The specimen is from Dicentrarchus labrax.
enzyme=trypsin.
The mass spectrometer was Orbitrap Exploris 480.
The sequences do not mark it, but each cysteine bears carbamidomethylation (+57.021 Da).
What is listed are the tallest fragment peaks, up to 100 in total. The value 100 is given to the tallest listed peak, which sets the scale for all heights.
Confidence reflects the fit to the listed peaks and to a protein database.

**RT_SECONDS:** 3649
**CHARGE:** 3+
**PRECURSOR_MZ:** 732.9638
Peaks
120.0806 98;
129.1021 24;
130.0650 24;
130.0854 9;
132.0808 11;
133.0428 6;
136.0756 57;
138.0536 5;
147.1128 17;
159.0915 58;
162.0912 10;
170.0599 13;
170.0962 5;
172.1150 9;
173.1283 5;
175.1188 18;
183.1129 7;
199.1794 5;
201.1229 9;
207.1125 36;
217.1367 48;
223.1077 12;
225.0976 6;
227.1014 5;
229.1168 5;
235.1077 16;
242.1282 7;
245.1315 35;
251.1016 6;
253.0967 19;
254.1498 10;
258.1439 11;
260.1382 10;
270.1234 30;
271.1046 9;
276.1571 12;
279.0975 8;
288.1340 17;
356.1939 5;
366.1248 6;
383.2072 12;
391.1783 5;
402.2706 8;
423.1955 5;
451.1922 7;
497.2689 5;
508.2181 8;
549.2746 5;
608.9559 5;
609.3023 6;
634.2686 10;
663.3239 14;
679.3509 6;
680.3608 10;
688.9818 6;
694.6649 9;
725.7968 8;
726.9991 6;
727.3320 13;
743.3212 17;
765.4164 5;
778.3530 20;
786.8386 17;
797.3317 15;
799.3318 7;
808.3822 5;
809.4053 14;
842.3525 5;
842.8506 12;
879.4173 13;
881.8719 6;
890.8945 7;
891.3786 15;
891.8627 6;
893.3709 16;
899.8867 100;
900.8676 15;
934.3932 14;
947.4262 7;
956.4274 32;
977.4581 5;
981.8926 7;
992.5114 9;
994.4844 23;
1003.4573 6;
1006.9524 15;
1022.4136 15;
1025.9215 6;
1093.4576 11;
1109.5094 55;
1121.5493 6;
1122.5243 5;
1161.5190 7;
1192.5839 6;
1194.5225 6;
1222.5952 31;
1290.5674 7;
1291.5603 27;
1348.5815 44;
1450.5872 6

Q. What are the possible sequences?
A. FSYDSFCENLHYNEDEK
Confidence: 99%
Alternatives: none found

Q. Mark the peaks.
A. F immonium = 120.08, y1-H2O = 129.10, y1-NH3 = 130.09, C(cam) immonium = 133.04, Y immonium = 136.08, y1 = 147.11, a2 = 207.11, b2 = 235.11, y2-H2O = 258.14, y2 = 276.16, y3 = 391.18, y5 = 634.27, y11++ = 725.80, y6 = 797.33, y12++ = 799.33, y13++ = 842.85, y7 = 934.39, y15++ = 981.89, y9 = 1161.52, y10 = 1290.57, y11 = 1450.59
Likely also present: MLIDGQEYDGVVK (2+, m/z 733.86): b2 = 245.13, y4 = 402.27, y6 = 680.36, y7 = 809.41, y9 = 994.48, y10 = 1109.51, y11 = 1222.60